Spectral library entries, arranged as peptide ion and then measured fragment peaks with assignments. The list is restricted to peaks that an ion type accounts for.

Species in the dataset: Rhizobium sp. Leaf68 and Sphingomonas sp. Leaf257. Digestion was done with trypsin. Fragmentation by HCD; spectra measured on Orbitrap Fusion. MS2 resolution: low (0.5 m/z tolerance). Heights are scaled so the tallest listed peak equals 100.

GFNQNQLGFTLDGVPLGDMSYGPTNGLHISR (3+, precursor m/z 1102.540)
-----
120.01 : 10 "F immonium"
175.09 : 9 "y1"
177.10 : 18 "a2"
205.04 : 21 "b2"
262.10 : 17 "y2"
319.07 : 11 "b3"
357.12 : 12 "y3-H2O"
375.14 : 17 "y3"
497.81 : 14 "y9++"
512.33 : 12 "y4"
526.44 : 17 "y10++"
543.20 : 7 "b5-H2O"
544.12 : 13 "b5-NH3"
561.22 : 11 "b5"
774.51 : 9 "y14++"
784.34 : 9 "b7-H2O"
785.38 : 12 "b7-NH3"
786.53 : 7 "b7-NH3 13C"
908.17 : 100 "y17++"
986.36 : 13 "y19++"
994.61 : 10 "y9"
1051.59 : 26 "y10"
1052.61 : 21 "y10 13C"
-----
Chance of being right: 99%

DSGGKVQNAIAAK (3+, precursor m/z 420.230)
-----
129.18 : 100 "y1-H2O"
147.14 : 36 "y1"
175.07 : 80 "a2"
185.11 : 19 "b2-H2O"
200.17 : 8 "y2-H2O"
203.09 : 18 "b2"
218.19 : 30 "y2"
242.11 : 5 "b3-H2O"
289.21 : 44 "y3"
402.36 : 25 "y4"
427.22 : 5 "b5-H2O"
471.79 : 10 "y9++"
473.32 : 10 "y5"
500.34 : 8 "y10++"
526.26 : 5 "b6-H2O"
529.01 : 26 "y11++"
544.29 : 8 "b6"
587.39 : 14 "y6"
698.42 : 15 "y7-NH3"
715.45 : 20 "y7"
716.45 : 5 "y7 13C"
814.53 : 20 "y8"
815.47 : 7 "y8 13C"
-----
Chance of being right: 99%

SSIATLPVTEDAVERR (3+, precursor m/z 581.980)
-----
147.05 : 6 "a2"
175.02 : 15 "b2 or y1"
270.15 : 11 "b3-H2O"
288.27 : 6 "b3"
331.20 : 8 "y2"
542.39 : 9 "y4-NH3"
573.37 : 6 "b6"
586.48 : 65 "y10++"
630.35 : 13 "y5"
643.08 : 15 "y11++ or b13++"
693.57 : 60 "y12++"
729.13 : 100 "y13++"
785.40 : 12 "b15++ or y14++"
-----
Chance of being right: 99%

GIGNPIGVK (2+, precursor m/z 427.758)
-----
129.15 : 5 "y1-H2O"
143.13 : 100 "a2"
147.09 : 7 "y1"
171.08 : 16 "b2"
246.16 : 2 "y2"
257.19 : 3 "y5++"
303.19 : 17 "y3"
416.35 : 3 "y4"
418.83 : 2 "precursor-H2O++"
422.23 : 6 "b5-NH3"
495.33 : 2 "y5-H2O"
513.36 : 31 "y5"
514.30 : 3 "y5 13C"
627.39 : 4 "y6"
684.45 : 44 "y7"
685.35 : 6 "y7 13C"
-----
Chance of being right: 99%

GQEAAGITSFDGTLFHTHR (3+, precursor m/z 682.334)
-----
120.12 : 11 "F immonium"
169.02 : 62 "b2-NH3"
175.10 : 19 "y1"
186.06 : 90 "b2"
298.11 : 15 "b3-NH3"
312.14 : 32 "y2"
315.11 : 28 "b3"
369.16 : 21 "b4-NH3"
386.19 : 13 "b4"
413.29 : 31 "y3"
440.18 : 11 "b5-NH3 or y11+++"
457.14 : 9 "b5"
484.82 : 20 "y8++"
542.39 : 14 "y9++"
550.31 : 38 "y4"
551.34 : 8 "y4 13C"
615.96 : 20 "y10++"
659.46 : 39 "y11++"
697.34 : 34 "y5"
698.24 : 12 "y5 13C"
710.06 : 100 "y12++"
766.59 : 22 "y13++"
786.07 : 20 "y14-H2O++"
795.16 : 82 "y14++"
810.50 : 17 "y6"
811.49 : 9 "y6 13C"
821.57 : 12 "y15-H2O++"
830.44 : 32 "y15++"
866.10 : 51 "y16++"
930.70 : 27 "y17++"
968.53 : 38 "y8"
969.52 : 19 "y8 13C"
1083.56 : 20 "y9"
1084.57 : 9 "y9 13C"
-----
Chance of being right: 99%